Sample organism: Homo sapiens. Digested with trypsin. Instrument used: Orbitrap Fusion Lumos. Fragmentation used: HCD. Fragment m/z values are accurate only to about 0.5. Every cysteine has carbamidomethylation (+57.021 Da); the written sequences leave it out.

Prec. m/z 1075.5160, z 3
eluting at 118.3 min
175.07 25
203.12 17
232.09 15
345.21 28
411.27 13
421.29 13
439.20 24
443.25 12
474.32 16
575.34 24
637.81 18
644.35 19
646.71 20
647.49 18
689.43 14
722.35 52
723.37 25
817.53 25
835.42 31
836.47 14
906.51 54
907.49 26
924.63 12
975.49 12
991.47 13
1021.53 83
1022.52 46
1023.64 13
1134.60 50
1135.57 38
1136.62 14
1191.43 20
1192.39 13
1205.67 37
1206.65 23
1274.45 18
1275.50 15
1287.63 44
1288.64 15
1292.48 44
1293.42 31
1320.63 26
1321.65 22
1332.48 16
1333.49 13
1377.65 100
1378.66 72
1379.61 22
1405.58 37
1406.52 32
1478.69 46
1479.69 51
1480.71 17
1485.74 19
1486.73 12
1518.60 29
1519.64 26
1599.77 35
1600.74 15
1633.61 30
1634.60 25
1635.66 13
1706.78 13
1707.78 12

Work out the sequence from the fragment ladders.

The 3+ precursor at m/z 1075.5160 corresponds to a neutral mass of 3223.526 Da.

y series | from C-terminus | start H2O + H+ (19.018):
y1 175.07: +156.05 = R
y2 232.09: +57.02 = G
y3 345.21: +113.12 = L/I
y4 474.32: +129.11 = E
y5 575.34: +101.02 = T
y6 722.35: +147.01 = F
y7 835.42: +113.07 = L/I
y8 906.51: +71.09 = A
y9 1021.53: +115.02 = D
y10 1134.60: +113.07 = L/I
y11 1205.67: +71.07 = A
y12 1320.63: +114.96 = D
y13 1377.65: +57.02 = G
y14 1478.69: +101.04 = T
y16 1706.78: +228.09 = possibly D + L/I, or E + V, or M + P, or N + N (order not shown)
Intact peptide (MH+) less the final y ion: 1517.75 = an unassigned stretch

b series, N-terminal residue first, counted from a proton (1.007):
b2 203.12: +202.11 = possibly A + M, or D + S, or T + T (order not shown)
b? 1191.43: +988.31 = an unassigned stretch
b? 1292.48: +101.05 = T
b? 1405.58: +113.10 = L/I
b? 1518.60: +113.02 = L/I
b? 1633.61: +115.01 = D

The complement of y 1478.69 lies 113.24 from b 1633.61: L/I

Result: [gap 202.11][gap 988.31]TLLDLTGDALDALFTELGR, incomplete where a mass is shown. Leu and Ile weigh the same, so both are written L.

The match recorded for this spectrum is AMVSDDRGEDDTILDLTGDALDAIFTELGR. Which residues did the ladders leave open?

- AM: calculated 202.078, observed 202.11
- VSDDRGEDD: calculated 988.373, observed 988.31
Peptide mass: 3223.519 Da (calculated).

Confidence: confident, 99%
Ions assigned: 175.07: y_1, 203.12: b_2, 232.09: y_2, 345.21: y_3, 474.32: y_4, 575.34: y_5, 646.71: b_12(2+), 689.43: y_13(2+), 722.35: y_6, 723.37: y_6+i, 817.53: b_15(2+), 835.42: y_7, 836.47: y_7+i, 906.51: y_8, 907.49: y_8+i, 924.63: b_17(2+), 975.49: y_27(3+), 1021.53: y_9, 1022.52: y_9+i, 1134.60: y_10, 1135.57: y_10+i, 1191.43: b_11, 1192.39: b_11+i, 1205.67: y_11, 1206.65: y_11+i, 1274.45: b_12-18, 1292.48: b_12, 1293.42: b_12+i, 1320.63: y_12, 1321.65: y_12+i, 1377.65: y_13, 1378.66: y_13+i, 1405.58: b_13, 1406.52: b_13+i, 1478.69: y_14, 1479.69: y_14+i, 1518.60: b_14, 1519.64: b_14+i, 1633.61: b_15, 1634.60: b_15+i, 1706.78: y_16, 1707.78: y_16+i